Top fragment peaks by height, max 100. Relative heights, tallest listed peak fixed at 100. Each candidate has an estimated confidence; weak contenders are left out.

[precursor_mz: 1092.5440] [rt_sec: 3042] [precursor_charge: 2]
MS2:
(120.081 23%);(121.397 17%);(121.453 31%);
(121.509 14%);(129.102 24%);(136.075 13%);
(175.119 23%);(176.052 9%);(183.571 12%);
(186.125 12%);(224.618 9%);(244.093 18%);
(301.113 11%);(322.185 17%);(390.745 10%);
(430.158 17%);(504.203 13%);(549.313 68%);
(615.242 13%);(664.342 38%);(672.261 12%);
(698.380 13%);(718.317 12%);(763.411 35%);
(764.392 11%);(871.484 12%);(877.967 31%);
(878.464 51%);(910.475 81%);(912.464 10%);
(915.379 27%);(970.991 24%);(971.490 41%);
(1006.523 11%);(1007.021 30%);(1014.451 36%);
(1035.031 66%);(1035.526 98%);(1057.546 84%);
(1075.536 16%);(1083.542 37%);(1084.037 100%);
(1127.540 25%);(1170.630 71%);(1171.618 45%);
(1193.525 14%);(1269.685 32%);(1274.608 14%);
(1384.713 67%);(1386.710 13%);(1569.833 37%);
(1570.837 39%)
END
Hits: {"DGAGEGQGKDVLFFVDNIFR": "99%"}
PTMs: none; Formula: C98H146N26O31; Theoretical neutral mass: 2183.0647 Da; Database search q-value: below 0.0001; Observed mass: 2183.073 Da
Fragment assignments: Imm-F (120.081); y1 (175.119); internal-GK (186.125); b3 (244.093); b4 (301.113); y2 (322.185); b5 (430.158); y4 (549.313); b7 (615.242); y5 (664.342); b8 (672.261); y6 (763.411); y15++ (877.967); y15++ 13C (878.464); y7 (910.475); b10 (915.379); y17++ (970.991); y17++ 13C (971.490); y18++ (1006.523); b11 (1014.451); y19++ (1035.031); y19++ 13C (1035.526); y8 (1057.546); prec-H2O++ (1083.542); prec-NH3++ (1084.037); b12 (1127.540); y9 (1170.630); y10 (1269.685); b13 (1274.608); y11 (1384.713); y13 (1569.833); y13 13C (1570.837)

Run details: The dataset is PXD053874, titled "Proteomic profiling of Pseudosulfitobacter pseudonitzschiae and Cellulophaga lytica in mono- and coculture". Species listed for the study: Cellulophaga lytica and Pseudosulfitobacter pseudonitzschiae. Proteins were digested with trypsin. Run on Orbitrap Exploris 480, fragmented with HCD.